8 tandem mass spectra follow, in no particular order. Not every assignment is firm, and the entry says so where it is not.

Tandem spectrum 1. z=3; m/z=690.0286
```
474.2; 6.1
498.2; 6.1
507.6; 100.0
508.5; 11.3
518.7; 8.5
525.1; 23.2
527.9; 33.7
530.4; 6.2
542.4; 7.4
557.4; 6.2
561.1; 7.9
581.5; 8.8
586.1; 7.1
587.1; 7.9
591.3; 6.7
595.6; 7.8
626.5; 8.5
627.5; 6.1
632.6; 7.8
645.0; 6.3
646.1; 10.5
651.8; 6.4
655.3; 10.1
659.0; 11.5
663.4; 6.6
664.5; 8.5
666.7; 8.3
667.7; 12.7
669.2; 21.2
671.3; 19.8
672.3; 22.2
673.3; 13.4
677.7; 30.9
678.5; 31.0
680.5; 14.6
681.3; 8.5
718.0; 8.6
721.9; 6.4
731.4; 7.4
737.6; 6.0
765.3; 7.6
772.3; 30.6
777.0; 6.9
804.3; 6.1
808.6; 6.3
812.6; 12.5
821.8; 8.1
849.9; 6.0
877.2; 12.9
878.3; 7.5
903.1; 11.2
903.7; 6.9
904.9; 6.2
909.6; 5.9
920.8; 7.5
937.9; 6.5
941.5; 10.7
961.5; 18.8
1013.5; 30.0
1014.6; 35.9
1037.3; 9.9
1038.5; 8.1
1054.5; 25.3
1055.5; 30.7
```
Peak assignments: [(731.4, "y(6)"), (1014.6, "y(9) +PGQ(deam)"), (721.9, "y(13)^2+"), (772.3, "y(14)^2+ +T"), (821.8, "y(15)^2+ +V"), (525.1, "b(6)"), (626.5, "b(7) +T"), (941.5, "b(10) +NSN"), (1054.5, "b(11) +I"), (527.9, "b(11)^2+"), (669.2, "b(14)^2+ +PGQ(deam)"), (961.5, "b(19)^2+"), (518.7, "b(11)-H2O^2+")]
Best match: IGSPAVTNSNIPGQ(deam)GLDWLK
Estimated confidence: 0.80
Not ruled out: something unlisted 0.20

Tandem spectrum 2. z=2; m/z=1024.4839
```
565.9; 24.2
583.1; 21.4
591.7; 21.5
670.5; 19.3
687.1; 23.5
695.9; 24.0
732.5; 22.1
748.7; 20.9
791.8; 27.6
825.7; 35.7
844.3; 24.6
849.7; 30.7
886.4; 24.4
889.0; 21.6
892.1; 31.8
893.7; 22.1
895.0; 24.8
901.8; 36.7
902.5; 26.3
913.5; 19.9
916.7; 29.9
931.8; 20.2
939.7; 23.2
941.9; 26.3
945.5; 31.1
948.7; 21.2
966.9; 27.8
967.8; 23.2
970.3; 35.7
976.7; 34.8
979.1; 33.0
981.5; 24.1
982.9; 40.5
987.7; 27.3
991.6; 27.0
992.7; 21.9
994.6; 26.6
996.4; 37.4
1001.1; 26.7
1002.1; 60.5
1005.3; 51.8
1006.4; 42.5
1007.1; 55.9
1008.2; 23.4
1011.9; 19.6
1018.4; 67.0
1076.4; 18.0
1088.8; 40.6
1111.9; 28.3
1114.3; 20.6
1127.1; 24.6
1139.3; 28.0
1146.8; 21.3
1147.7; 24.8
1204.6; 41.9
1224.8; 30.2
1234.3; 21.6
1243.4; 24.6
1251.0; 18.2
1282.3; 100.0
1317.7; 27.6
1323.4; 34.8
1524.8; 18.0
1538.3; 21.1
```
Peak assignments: [(1018.4, "y(7)"), (1147.7, "y(8) +E"), (1204.6, "y(9) +G"), (1317.7, "y(10) +L"), (889.0, "y(14)^2+"), (939.7, "y(15)^2+ +T"), (1524.8, "b(14)")]
Best match: AVTVGEC(pam)LGEPYAYWYR
Estimated confidence: 0.70
Not ruled out: something unlisted 0.30

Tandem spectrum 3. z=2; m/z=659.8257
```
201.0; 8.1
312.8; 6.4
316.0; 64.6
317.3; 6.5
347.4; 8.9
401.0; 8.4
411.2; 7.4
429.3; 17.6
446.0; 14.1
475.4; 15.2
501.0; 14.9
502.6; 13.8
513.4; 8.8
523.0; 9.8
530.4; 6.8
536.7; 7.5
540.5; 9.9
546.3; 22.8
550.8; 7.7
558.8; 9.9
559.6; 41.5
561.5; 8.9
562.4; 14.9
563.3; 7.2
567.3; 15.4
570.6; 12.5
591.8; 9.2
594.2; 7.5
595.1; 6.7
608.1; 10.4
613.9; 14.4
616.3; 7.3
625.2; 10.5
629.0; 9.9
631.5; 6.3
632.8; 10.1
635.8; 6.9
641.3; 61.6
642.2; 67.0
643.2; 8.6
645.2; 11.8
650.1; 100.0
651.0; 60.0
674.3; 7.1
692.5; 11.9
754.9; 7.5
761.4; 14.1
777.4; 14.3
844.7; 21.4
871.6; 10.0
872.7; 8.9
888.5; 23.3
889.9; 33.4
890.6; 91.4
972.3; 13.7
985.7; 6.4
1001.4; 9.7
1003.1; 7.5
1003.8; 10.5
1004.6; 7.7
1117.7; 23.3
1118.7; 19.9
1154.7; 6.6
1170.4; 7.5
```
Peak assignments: [(347.4, "y(3) +SLK"), (475.4, "y(4) +Q"), (546.3, "y(5) +A"), (761.4, "y(7) +SQ"), (890.6, "y(8) +Q(deam)"), (446.0, "y(8)^2+"), (1003.8, "y(9) +L"), (502.6, "y(9)^2+"), (201.0, "b(2) +AE"), (316.0, "b(3) +D"), (429.3, "b(4) +L"), (645.2, "b(6) +Q(deam)S"), (985.7, "y(9)-H2O"), (411.2, "b(4)-H2O"), (1154.7, "b(11)-H2O"), (530.4, "a(5)"), (1004.6, "y(9) M+1")]
Best match: AEDLQ(deam)SQAQSLK
Estimated confidence: 0.99
Matched intensity: 29%
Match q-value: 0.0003
Stretches of unproven order: A1-E2, S10-K12

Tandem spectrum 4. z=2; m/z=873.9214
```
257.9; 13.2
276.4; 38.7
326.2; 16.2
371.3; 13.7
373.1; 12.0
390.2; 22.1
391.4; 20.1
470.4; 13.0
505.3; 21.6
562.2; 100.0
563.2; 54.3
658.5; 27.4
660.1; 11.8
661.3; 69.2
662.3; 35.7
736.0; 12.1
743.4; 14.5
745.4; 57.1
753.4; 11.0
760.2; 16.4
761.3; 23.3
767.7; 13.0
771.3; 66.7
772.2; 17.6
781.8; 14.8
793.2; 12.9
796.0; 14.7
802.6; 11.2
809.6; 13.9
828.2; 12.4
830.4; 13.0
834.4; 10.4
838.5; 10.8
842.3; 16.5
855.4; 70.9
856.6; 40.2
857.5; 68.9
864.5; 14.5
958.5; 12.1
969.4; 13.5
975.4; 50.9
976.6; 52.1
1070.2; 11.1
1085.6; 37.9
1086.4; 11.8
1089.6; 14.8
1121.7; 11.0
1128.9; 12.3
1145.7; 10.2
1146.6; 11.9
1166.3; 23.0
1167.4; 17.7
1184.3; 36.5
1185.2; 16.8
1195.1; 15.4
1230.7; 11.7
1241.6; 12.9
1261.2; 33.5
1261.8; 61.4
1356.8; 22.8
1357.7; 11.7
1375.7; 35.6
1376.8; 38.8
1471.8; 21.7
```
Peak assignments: [(276.4, "y(2) +TR"), (761.3, "y(7)"), (976.6, "y(9) +TN"), (1089.6, "y(10) +I"), (1146.6, "y(11) +G"), (1261.8, "y(12) +N(deam)"), (1376.8, "y(13) +D"), (745.4, "y(14)^2+ +I"), (838.5, "y(15)^2+ +W"), (371.3, "b(3) +AWI"), (658.5, "b(6) +DN(deam)G"), (771.3, "b(7) +I"), (1085.6, "b(10) +TNV"), (1241.6, "b(12) +VG"), (1356.8, "b(13) +D"), (1471.8, "b(14) +N(deam)"), (753.4, "b(7)-H2O"), (969.4, "b(9)-NH3"), (743.4, "a(7) or y(7)-H2O"), (958.5, "y(9)-H2O or a(9)"), (772.2, "b(7) M+1"), (1357.7, "b(13) M+1")]
Best match: AWIDN(deam)GITNVVGDN(deam)TR
Estimated confidence: 0.95
Matched intensity: 36%
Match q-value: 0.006
Stretches of unproven order: T8-N9, V11-G12, T15-R16

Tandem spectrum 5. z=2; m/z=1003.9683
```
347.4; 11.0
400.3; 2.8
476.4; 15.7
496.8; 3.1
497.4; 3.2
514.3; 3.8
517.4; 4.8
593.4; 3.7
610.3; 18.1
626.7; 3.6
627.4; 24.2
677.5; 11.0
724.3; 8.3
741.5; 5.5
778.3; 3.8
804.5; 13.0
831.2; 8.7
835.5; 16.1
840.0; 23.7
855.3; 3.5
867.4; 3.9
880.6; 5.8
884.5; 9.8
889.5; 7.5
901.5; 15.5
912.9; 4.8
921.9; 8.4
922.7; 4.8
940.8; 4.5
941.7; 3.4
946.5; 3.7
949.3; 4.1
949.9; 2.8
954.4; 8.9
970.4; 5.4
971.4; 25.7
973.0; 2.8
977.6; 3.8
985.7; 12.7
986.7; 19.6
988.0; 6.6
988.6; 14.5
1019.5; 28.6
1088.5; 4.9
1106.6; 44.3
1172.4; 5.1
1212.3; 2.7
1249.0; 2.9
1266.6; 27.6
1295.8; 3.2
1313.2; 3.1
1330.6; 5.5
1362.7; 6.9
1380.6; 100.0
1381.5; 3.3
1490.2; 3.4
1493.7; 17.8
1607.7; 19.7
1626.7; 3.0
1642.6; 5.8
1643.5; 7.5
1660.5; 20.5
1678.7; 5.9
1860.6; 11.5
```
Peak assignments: [(347.4, "y(3) +TVK"), (517.4, "y(5) +GI"), (677.5, "y(6) +C(cam)"), (778.3, "y(7) +T"), (835.5, "y(8) +G"), (1019.5, "y(10) +PS"), (1106.6, "y(11) +S"), (1266.6, "y(12) +C(cam)"), (1380.6, "y(13) +N"), (1493.7, "y(14) +I"), (1607.7, "y(15) +N"), (804.5, "y(15)^2+"), (1678.7, "y(16) +A"), (840.0, "y(16)^2+"), (889.5, "y(17)^2+ +V"), (946.5, "y(18)^2+ +N"), (400.3, "b(4)"), (514.3, "b(5) +N"), (627.4, "b(6) +I"), (741.5, "b(7) +N"), (901.5, "b(8) +C(cam)"), (988.6, "b(9) +S"), (1172.4, "b(11) +PS"), (1330.6, "b(13) +GT"), (1660.5, "b(16) +C(cam)GI"), (1088.5, "y(11)-H2O"), (1362.7, "y(13)-H2O"), (831.2, "y(16)-H2O^2+"), (880.6, "y(17)-H2O^2+"), (497.4, "b(5)-NH3"), (610.3, "b(6)-NH3"), (724.3, "b(7)-NH3"), (884.5, "b(8)-NH3"), (970.4, "b(9)-H2O"), (971.4, "b(9)-NH3"), (1642.6, "b(16)-H2O"), (1381.5, "y(13) M+1")]
Best match: N(deam)NVANINC(cam)SPSGTC(cam)GITVK
Estimated confidence: 0.60
Not ruled out: NN(deam)VANINC(cam)SPSGTC(cam)GITVK 0.35

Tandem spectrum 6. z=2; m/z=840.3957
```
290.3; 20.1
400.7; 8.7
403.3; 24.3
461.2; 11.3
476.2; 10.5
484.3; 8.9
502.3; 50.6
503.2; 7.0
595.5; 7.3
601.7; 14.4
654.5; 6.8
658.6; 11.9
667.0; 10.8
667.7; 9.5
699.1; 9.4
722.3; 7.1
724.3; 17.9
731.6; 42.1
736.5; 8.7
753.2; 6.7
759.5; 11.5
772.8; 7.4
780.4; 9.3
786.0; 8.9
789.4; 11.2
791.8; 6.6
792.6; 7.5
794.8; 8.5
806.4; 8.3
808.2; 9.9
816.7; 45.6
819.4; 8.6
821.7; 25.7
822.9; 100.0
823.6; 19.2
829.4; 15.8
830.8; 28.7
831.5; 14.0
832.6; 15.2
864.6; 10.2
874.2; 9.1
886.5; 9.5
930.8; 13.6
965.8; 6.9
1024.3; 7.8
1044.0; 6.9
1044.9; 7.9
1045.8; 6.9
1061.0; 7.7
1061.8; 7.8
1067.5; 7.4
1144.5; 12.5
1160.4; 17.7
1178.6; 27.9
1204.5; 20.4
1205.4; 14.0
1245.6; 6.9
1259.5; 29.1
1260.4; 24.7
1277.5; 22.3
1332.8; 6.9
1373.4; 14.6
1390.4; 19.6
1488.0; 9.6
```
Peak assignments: [(290.3, "y(2) +DR"), (403.3, "y(3) +L"), (502.3, "y(4) +V"), (601.7, "y(5) +V"), (759.5, "y(7) +GT"), (816.7, "y(8) +G"), (930.8, "y(9) +N"), (1044.9, "y(10) +N"), (1204.5, "y(11) +C(cam)"), (1332.8, "y(12) +Q"), (667.0, "y(12)^2+"), (731.6, "y(13)^2+ +Q(deam)"), (476.2, "b(4)"), (864.6, "b(7) +C(cam)NN"), (1178.6, "b(11)"), (1277.5, "b(12) +V"), (484.3, "y(4)-H2O"), (1259.5, "b(12)-H2O"), (722.3, "a(6)"), (831.5, "precursor-H2O^2+"), (503.2, "y(4) M+1"), (1205.4, "y(11) M+1"), (1260.4, "b(12)-H2O M+1")]
Best match: AFQ(deam)QC(cam)NNGGTVVLDR
Estimated confidence: 0.75
Not ruled out: AFQQ(deam)C(cam)NNGGTVVLDR 0.20

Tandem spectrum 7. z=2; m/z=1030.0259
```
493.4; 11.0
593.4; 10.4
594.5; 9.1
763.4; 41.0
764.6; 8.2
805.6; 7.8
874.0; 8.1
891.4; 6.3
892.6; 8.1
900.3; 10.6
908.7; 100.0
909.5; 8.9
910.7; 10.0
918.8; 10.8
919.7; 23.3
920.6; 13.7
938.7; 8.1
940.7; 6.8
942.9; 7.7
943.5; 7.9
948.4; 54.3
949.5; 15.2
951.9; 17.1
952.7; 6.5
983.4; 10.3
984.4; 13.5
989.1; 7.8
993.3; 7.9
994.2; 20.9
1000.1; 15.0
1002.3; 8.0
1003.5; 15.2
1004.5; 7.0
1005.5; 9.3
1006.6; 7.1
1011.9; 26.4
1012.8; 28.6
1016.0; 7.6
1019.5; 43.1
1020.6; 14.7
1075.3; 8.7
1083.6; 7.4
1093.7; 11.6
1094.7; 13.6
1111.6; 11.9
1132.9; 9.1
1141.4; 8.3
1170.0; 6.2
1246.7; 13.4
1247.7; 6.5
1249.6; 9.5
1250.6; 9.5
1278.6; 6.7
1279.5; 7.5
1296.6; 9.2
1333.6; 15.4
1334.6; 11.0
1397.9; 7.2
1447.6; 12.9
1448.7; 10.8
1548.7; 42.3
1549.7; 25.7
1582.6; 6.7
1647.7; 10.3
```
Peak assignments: [(593.4, "y(4)"), (763.4, "y(6) +GL"), (891.4, "y(7) +Q"), (948.4, "y(8) +G"), (1019.5, "y(9) +A"), (1246.7, "y(11) +NI"), (1333.6, "y(12) +S"), (1447.6, "y(13) +N"), (1548.7, "y(14) +T"), (1647.7, "y(15) +V"), (908.7, "y(17)^2+ +PA"), (951.9, "y(18)^2+ +S"), (1111.6, "b(12)"), (1296.6, "b(14) +GQ"), (942.9, "y(18)-H2O^2+"), (1278.6, "b(14)-H2O"), (1279.5, "b(14)-NH3"), (1083.6, "a(12)"), (949.5, "y(8) M+1"), (1020.6, "y(9) M+1"), (1247.7, "y(11) M+1"), (1334.6, "y(12) M+1"), (1549.7, "y(14) M+1")]
Best match: VGSPAVTNSNIAGQGLDW(diox)LK
Estimated confidence: 0.85
Not ruled out: something unlisted 0.15
Matched intensity: 52%
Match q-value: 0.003
Stretches of unproven order: V1-G2, P4-A5, N10-I11, G15-L16, D17-K20

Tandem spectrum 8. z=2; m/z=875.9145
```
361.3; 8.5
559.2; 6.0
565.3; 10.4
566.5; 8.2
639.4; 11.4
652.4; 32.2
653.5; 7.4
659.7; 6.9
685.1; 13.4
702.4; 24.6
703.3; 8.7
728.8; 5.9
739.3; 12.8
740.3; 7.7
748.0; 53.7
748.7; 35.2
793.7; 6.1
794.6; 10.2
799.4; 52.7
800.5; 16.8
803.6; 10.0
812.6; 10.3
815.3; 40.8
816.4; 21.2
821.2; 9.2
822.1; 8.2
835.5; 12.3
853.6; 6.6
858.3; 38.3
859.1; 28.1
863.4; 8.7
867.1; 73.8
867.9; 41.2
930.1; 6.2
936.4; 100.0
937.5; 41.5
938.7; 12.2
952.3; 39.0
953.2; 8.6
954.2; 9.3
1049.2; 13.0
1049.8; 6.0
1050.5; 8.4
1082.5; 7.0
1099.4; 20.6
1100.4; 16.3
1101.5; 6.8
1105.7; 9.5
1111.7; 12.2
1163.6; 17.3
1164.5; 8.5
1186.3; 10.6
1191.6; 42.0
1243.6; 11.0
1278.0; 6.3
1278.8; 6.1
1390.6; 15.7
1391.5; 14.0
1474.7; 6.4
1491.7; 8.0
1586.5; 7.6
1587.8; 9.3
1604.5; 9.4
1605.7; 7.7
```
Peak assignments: [(361.3, "y(3) +TLK"), (565.3, "y(5) +GF"), (652.4, "y(6) +S"), (799.4, "y(7) +F"), (936.4, "y(8) +H"), (1163.6, "y(10) +NI"), (639.4, "y(11)^2+ +N"), (748.0, "y(13)^2+ +GC(cam)"), (812.6, "y(14)^2+ +E"), (702.4, "b(6)"), (815.3, "b(7) +I"), (952.3, "b(8) +H"), (1099.4, "b(9) +F"), (1186.3, "b(10) +S"), (1243.6, "b(11) +G"), (1390.6, "b(12) +F"), (1491.7, "b(13) +T"), (685.1, "b(6)-NH3"), (1082.5, "b(9)-NH3"), (1474.7, "b(13)-NH3"), (867.1, "precursor-H2O^2+"), (867.9, "precursor-NH3^2+"), (653.5, "y(6) M+1"), (703.3, "b(6) M+1"), (800.5, "y(7) M+1"), (816.4, "b(7) M+1"), (937.5, "y(8) M+1"), (953.2, "b(8) M+1"), (1100.4, "b(9) M+1"), (1164.5, "y(10) M+1"), (1391.5, "b(12) M+1")]
Best match: (fo)-VEGC(cam)NNIHFSGFTLK
Estimated confidence: 0.90
Matched intensity: 66%
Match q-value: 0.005
Stretches of unproven order: G3-C4, L14-K15

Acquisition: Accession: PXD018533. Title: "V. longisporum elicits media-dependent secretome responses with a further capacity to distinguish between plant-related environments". Organism of origin: Verticillium longisporum. Sample details: strain: Vl43; material: culture supernatant (exoproteome); medium: simulated xylem medium; time: 4 days in test medium after 4 days pre-culture. Cleaved with trypsin. Precursors were fragmented using CID; instrument: LTQ Orbitrap Velos. Fragment tolerance: 0.5 m/z.